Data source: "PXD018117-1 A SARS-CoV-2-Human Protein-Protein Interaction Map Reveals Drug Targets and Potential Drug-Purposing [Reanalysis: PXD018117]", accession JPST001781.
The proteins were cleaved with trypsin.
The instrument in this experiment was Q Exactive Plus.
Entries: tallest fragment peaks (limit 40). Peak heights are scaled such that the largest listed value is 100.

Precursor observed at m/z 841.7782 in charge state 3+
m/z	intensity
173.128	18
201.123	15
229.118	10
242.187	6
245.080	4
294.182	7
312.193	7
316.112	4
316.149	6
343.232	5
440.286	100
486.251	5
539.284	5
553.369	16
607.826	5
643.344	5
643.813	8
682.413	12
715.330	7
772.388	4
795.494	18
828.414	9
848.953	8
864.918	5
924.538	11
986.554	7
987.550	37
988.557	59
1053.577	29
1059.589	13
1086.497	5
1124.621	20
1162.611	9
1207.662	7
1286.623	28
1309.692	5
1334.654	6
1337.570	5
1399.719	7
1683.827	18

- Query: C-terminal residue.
  Lysine (K).

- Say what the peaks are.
  y3 at 343.232 | y4 at 440.286 | y5 at 553.369 | y6 at 682.413 | y7 at 795.494 | y8 at 924.538 | y9 at 1053.577 | y10 at 1124.621 | b2 at 201.123 | b3 at 316.149 | b7 at 715.330 | b8 at 828.414 | b12 at 1286.623 | b12 2+ at 643.813 | b13 at 1399.719 | b16 2+ at 864.918 | a2 at 173.128 | LD internal at 229.118 | IK internal at 242.187 | PPV internal at 294.182 | DEA internal at 316.112

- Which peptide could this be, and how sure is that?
  SLDEAQAIKNTDIAEELELPPVK
Probability correct: 0.99
Alternative assignments: none

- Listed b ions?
  b2, b3, b7, b8, b12, b13 and b16.

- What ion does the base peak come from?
  At m/z 440.286 the ion is y4, which denotes the last 4 residues (PPVK), charge 1+.